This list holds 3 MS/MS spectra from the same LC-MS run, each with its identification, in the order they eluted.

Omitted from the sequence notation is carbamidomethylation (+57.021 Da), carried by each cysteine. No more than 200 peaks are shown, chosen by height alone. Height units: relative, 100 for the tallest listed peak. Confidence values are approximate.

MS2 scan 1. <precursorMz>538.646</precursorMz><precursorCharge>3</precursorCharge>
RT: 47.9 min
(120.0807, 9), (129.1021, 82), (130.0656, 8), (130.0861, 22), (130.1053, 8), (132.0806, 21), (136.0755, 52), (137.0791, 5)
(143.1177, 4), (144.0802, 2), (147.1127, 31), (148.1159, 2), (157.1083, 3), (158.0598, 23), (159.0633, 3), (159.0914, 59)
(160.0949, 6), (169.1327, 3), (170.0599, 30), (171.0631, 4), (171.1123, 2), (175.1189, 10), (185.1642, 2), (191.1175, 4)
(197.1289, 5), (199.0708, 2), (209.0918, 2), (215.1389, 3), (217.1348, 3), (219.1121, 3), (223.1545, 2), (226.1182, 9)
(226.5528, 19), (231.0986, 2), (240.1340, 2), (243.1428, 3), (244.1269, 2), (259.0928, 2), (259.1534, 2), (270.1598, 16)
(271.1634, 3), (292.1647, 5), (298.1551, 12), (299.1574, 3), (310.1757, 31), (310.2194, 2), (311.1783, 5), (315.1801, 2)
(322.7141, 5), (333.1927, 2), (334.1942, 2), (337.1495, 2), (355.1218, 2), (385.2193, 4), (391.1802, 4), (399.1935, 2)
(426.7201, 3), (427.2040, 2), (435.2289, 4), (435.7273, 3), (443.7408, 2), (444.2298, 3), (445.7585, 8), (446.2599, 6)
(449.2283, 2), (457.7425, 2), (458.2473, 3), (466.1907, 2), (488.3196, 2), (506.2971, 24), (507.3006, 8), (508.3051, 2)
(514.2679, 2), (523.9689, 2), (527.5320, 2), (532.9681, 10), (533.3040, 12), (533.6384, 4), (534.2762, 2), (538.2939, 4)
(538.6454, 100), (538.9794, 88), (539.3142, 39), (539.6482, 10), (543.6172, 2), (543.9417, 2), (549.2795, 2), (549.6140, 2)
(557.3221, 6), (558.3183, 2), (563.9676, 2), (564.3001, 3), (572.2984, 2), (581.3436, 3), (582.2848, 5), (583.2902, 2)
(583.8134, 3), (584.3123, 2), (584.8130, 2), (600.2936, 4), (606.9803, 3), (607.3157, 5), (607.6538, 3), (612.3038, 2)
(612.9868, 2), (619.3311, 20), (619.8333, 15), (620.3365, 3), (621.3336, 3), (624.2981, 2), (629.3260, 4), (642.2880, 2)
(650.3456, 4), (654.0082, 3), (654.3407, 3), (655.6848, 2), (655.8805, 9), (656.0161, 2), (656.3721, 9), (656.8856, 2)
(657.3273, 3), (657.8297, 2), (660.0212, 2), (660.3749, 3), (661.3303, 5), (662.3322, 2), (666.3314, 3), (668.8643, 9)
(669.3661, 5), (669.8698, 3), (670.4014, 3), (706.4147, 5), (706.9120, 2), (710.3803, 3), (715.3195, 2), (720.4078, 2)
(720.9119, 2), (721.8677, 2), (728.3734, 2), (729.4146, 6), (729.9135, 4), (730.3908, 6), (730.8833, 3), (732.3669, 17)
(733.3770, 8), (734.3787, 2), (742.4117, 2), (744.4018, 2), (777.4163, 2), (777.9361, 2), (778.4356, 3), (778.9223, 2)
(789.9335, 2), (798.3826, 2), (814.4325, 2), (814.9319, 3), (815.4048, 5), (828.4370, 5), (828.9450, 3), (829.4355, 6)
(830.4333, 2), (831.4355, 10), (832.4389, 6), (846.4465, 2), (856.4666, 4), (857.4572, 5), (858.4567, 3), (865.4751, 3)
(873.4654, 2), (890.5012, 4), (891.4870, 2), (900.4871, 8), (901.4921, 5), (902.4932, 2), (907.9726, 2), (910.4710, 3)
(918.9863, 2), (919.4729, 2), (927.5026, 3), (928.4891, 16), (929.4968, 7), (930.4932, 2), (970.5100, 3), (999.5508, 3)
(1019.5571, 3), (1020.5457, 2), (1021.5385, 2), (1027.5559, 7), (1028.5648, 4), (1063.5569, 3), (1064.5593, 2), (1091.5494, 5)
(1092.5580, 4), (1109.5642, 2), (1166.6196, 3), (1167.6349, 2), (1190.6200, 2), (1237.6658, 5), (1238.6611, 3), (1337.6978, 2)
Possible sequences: {"RFPGVLANDRVTLR": 0.90}
Marked peaks: 175.1189 [y1], 488.3196 [y4], 322.7141 [y5^2+], 655.8805 [y12^2+], 729.4146 [y13^2+], 458.2473 [b4], 557.3221 [b5], 670.4014 [b6], 970.5100 [b9], 720.4078 [b13^2+], 157.1083 [y1-H2O], 856.4666 [y7-NH3], 927.5026 [y8-NH3], 144.0802 [b2-NH3^2+], 270.1598 [b5-H2O^2+], 532.9681 [precursor-NH3^3+], 538.6454 [precursor^3+], 120.0807 [imm(F)], 533.3040 [precursor-NH3^3+ M+1], 533.6384 [precursor-NH3^3+ M+2], 538.9794 [precursor^3+ M+1], 539.3142 [precursor^3+ M+2], 539.6482 [precursor^3+ M+3], 720.9119 [b13^2+ M+1], 729.9135 [y13^2+ M+1]

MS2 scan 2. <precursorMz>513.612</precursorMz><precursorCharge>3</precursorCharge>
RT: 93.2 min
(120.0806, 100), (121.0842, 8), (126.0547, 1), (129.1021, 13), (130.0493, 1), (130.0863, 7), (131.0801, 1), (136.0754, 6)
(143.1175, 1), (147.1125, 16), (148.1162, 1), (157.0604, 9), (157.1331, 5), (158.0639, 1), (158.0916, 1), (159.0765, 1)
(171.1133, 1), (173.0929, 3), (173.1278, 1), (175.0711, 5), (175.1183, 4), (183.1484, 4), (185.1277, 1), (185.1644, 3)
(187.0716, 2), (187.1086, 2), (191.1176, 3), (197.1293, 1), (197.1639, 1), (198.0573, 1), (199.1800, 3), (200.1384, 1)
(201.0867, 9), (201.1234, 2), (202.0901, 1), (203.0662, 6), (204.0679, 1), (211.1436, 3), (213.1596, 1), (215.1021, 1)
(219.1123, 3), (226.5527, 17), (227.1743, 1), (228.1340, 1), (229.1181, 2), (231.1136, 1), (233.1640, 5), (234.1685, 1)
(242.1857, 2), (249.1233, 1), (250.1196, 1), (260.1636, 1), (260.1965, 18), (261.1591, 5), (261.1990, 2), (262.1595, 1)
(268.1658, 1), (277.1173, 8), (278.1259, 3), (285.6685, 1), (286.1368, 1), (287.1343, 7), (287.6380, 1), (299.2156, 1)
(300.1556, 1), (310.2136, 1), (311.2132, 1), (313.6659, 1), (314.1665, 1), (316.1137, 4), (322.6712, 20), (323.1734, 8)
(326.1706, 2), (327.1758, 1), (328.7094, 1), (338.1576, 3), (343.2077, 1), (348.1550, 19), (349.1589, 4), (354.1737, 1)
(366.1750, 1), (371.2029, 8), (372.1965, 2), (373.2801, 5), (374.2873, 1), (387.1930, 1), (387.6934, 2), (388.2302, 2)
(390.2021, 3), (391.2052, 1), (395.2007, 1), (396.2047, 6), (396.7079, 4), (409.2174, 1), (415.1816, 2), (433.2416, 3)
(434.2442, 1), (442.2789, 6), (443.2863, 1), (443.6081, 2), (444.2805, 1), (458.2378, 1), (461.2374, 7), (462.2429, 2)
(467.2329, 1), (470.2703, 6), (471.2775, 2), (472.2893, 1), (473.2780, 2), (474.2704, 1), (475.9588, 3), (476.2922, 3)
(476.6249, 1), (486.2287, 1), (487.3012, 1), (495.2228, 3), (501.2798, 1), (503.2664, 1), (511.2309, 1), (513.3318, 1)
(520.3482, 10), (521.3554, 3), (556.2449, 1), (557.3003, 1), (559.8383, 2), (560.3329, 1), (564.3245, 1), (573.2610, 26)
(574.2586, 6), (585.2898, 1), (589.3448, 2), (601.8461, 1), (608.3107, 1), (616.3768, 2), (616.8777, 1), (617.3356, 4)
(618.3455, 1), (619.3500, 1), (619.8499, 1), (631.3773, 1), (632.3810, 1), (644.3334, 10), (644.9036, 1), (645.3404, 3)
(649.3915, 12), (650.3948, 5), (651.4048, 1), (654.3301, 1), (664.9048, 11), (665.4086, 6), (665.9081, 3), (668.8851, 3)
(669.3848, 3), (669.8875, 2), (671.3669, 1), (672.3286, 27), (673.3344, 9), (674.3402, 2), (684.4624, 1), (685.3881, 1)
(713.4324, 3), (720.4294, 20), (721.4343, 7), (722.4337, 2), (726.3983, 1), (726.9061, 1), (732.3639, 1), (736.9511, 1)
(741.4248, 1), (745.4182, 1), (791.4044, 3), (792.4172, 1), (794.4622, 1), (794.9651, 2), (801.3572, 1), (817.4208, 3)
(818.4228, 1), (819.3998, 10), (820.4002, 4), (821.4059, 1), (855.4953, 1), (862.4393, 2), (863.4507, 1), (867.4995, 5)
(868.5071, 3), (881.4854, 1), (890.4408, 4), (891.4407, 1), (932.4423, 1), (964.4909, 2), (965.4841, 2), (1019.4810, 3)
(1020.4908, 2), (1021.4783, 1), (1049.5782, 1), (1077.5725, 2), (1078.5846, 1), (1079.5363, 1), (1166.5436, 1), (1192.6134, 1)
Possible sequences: {"SDVRDVFAEFIIK": 0.99}
Marked peaks: 147.1125 [y1], 260.1965 [y2], 373.2801 [y3], 520.3482 [y4], 649.3915 [y5], 720.4294 [y6], 867.4995 [y7], 668.8851 [y11^2+], 726.3983 [y12^2+], 203.0662 [b2], 458.2378 [b4], 573.2610 [b5], 287.1343 [b5^2+], 672.3286 [b6], 819.3998 [b7], 890.4408 [b8], 1019.4810 [b9], 1166.5436 [b10], 129.1021 [y1-H2O], 130.0863 [y1-NH3], 242.1857 [y2-H2O], 631.3773 [y5-H2O], 278.1259 [b5-H2O^2+], 175.0711 [a2], 644.3334 [a6], 791.4044 [a7], 862.4393 [a8], 173.0929 [internal AE-CO], 187.1086 [internal DV-CO], 191.1176 [internal FA-CO], 199.1800 [internal II-CO], 201.0867 [internal AE], 215.1021 [internal DV], 219.1123 [internal FA], 227.1743 [internal II], 233.1640 [internal FI-CO], 249.1233 [internal EF-CO], 261.1591 [internal FI], 277.1173 [internal EF], 348.1550 [internal FAE], 371.2029 [internal DVR], 390.2021 [internal EFI], 461.2374 [internal AEFI], 470.2703 [internal VRDV], 486.2287 [internal DVRD], 495.2228 [internal FAEF], 120.0806 [imm(F)], 121.0842 [imm(F) M+1], 148.1162 [y1 M+1], 202.0901 [internal AE M+1], 204.0679 [b2 M+1], 234.1685 [internal FI-CO M+1], 261.1990 [y2 M+1], 262.1595 [internal FI M+1], 287.6380 [b5^2+ M+1], 349.1589 [internal FAE M+1], 374.2873 [y3 M+1], 391.2052 [internal EFI M+1], 462.2429 [internal AEFI M+1], 471.2775 [internal VRDV M+1], 521.3554 [y4 M+1], 632.3810 [y5-H2O M+1], 645.3404 [a6 M+1], 650.3948 [y5 M+1], 669.3848 [y11^2+ M+1], 669.8875 [y11^2+ M+2], 673.3344 [b6 M+1], 674.3402 [b6 M+2], 721.4343 [y6 M+1], 722.4337 [y6 M+2], 726.9061 [y12^2+ M+1], 820.4002 [b7 M+1], 821.4059 [b7 M+2], 868.5071 [y7 M+1], 891.4407 [b8 M+1], 1020.4908 [b9 M+1]

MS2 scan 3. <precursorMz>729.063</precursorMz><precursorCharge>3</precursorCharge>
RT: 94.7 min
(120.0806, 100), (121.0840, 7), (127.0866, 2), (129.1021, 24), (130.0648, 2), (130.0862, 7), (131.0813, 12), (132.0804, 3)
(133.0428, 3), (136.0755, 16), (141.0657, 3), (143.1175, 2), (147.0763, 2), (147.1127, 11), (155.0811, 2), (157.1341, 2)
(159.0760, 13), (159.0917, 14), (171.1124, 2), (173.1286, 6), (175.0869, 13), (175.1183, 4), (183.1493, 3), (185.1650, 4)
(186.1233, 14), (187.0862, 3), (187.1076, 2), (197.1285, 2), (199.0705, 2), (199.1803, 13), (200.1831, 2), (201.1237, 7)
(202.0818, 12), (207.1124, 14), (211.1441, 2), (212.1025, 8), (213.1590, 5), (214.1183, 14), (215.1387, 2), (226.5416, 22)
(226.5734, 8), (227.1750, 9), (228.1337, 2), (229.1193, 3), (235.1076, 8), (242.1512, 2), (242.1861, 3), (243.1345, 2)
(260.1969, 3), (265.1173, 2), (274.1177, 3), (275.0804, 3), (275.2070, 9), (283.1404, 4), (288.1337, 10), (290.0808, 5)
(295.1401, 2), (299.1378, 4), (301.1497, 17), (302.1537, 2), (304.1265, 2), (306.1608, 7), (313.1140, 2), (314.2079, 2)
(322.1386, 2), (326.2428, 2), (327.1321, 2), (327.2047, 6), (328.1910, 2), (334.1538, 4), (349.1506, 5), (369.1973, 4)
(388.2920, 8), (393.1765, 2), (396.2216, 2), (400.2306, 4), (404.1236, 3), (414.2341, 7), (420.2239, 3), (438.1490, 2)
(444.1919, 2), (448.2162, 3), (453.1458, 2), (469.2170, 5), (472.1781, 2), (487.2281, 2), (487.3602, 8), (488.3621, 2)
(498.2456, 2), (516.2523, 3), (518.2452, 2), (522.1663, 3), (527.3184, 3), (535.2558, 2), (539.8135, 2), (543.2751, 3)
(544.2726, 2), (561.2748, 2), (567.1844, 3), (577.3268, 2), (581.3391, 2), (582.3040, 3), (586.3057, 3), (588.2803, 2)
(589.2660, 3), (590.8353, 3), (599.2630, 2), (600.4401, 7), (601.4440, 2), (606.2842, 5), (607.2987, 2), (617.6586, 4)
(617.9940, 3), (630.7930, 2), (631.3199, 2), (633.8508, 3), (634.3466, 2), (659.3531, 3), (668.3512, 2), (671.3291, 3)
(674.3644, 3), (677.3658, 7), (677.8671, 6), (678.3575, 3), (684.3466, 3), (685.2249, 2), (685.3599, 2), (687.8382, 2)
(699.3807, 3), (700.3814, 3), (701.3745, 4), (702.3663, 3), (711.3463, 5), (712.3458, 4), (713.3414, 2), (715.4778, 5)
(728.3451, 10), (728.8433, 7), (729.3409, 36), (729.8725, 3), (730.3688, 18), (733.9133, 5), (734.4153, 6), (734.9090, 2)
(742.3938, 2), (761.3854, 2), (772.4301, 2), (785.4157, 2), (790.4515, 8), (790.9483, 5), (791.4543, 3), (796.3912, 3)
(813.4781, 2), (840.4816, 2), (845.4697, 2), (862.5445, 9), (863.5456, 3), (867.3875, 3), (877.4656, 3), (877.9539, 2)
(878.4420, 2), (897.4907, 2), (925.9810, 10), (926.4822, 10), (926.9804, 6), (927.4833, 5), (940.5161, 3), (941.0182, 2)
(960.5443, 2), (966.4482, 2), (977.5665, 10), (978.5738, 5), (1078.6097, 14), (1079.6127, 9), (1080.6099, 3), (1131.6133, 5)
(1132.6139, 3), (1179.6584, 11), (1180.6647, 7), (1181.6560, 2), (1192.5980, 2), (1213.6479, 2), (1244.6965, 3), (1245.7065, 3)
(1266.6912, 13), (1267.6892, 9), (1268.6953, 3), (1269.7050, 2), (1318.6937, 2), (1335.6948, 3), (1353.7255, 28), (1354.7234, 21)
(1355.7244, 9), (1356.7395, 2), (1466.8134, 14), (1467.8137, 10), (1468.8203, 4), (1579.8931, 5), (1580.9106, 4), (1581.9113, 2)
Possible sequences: {"ASFSNVLLSSTTDFDIVIKK": 0.99}
Marked peaks: 147.1127 [y1], 275.2070 [y2], 388.2920 [y3], 487.3602 [y4], 600.4401 [y5], 715.4778 [y6], 862.5445 [y7], 977.5665 [y8], 1078.6097 [y9], 539.8135 [y9^2+], 1179.6584 [y10], 1266.6912 [y11], 633.8508 [y11^2+], 1353.7255 [y12], 677.3658 [y12^2+], 1466.8134 [y13], 733.9133 [y13^2+], 1579.8931 [y14], 790.4515 [y14^2+], 940.5161 [y17^2+], 159.0760 [b2], 393.1765 [b4], 606.2842 [b6], 129.1021 [y1-H2O], 130.0862 [y1-NH3], 960.5443 [y8-NH3], 141.0657 [b2-H2O], 288.1337 [b3-H2O], 588.2803 [b6-H2O], 589.2660 [b6-NH3], 131.0813 [a2], 173.1286 [internal LS-CO], 185.1650 [internal VL-CO], 186.1233 [internal NV-CO], 199.1803 [internal LL-CO], 201.1237 [internal LS], 202.0818 [internal SN], 207.1124 [internal SF-CO], 213.1590 [internal VL], 214.1183 [internal NV], 227.1750 [internal LL], 229.1193 [internal DI], 235.1076 [internal SF], 242.1861 [internal IK], 283.1404 [internal SNV-H2O], 301.1497 [internal SNV], 304.1265 [internal SFS-H2O], 314.2079 [internal LLS], 322.1386 [internal SFS], 326.2428 [internal VLL], 327.2047 [internal NVL], 349.1506 [internal FSN], 414.2341 [internal SNVL], 448.2162 [internal FSNV], 120.0806 [imm(F)], 121.0840 [imm(F) M+1], 200.1831 [internal LL-CO M+1], 302.1537 [internal SNV M+1], 488.3621 [y4 M+1], 601.4440 [y5 M+1], 634.3466 [y11^2+ M+1], 677.8671 [y12^2+ M+1], 734.4153 [y13^2+ M+1], 790.9483 [y14^2+ M+1], 791.4543 [y14^2+ M+2], 863.5456 [y7 M+1], 941.0182 [y17^2+ M+1], 978.5738 [y8 M+1], 1079.6127 [y9 M+1], 1080.6099 [y9 M+2], 1180.6647 [y10 M+1], 1267.6892 [y11 M+1], 1268.6953 [y11 M+2], 1269.7050 [y11 M+3], 1354.7234 [y12 M+1], 1355.7244 [y12 M+2], 1356.7395 [y12 M+3], 1467.8137 [y13 M+1], 1468.8203 [y13 M+2]

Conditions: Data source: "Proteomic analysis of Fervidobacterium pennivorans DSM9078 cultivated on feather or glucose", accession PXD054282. Origin (species): Fervidobacterium pennivorans DSM 9078. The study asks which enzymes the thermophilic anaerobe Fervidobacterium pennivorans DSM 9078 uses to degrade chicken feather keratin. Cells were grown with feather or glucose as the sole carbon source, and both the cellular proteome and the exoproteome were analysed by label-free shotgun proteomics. Sample details: strain: DSM 9078; genome: CP003260. Digestion enzyme: trypsin. Source instrument: Orbitrap Exploris 480.